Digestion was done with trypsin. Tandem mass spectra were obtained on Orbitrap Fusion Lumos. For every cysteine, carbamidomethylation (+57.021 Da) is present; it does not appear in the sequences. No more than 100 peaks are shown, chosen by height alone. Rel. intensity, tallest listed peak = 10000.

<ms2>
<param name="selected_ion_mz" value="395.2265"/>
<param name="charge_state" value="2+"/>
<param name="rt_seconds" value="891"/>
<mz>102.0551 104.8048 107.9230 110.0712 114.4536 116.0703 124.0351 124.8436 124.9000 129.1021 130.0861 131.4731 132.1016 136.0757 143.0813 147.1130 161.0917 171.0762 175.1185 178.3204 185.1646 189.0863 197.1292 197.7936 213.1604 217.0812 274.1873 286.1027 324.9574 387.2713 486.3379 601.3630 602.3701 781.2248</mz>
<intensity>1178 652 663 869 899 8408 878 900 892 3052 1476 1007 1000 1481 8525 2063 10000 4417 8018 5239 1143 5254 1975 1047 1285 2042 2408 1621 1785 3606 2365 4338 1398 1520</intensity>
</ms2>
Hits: {"STDVIVR": "98%"}
Modified residues: none | Chemical formula: C33H60N10O12 | Precursor error: -1.0 ppm | Matched intensity: 51% | Bond coverage: 5 of 6 | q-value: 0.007 | Precursor neutral mass: 788.438 Da | Order not fixed by the main ion series: S1-T2
Peaks accounted for: a2 at 161.0917, y1 at 175.1185, b2 at 189.0863, b2-H2O at 171.0762, y5 at 601.3630, y3 at 387.2713, y2 at 274.1873, y4 at 486.3379, internal-TD at 217.0812, b3-H2O at 286.1027, y5 isotope at 602.3701, internal-VI at 213.1604, internal-VI-CO at 185.1646